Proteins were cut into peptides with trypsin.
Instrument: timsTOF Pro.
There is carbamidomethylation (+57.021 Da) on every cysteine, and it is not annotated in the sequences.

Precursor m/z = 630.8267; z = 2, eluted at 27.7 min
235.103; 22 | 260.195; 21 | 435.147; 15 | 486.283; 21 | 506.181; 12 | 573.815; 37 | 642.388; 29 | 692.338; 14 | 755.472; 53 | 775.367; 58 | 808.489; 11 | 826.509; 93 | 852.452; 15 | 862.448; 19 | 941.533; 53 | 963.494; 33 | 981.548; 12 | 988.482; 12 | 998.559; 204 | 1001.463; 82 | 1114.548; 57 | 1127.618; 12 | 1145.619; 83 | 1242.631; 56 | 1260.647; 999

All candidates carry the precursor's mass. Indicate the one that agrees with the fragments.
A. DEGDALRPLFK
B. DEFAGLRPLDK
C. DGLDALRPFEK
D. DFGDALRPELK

D, sequence DFGDALRPELK.

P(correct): 0.99
Peak annotations: {"235.10": "a2+", "260.20": "y2+", "435.15": "b4+", "486.28": "y4+", "506.18": "b5+", "642.39": "y5+", "755.47": "y6+", "775.37": "b7+", "808.49": "y7-H2O+", "826.51": "y7+", "941.53": "y8+", "998.56": "y9+", "1001.46": "b9+", "1114.55": "b10+", "1127.62": "y10-H2O+", "1145.62": "y10+", "1260.65": "precursor+"}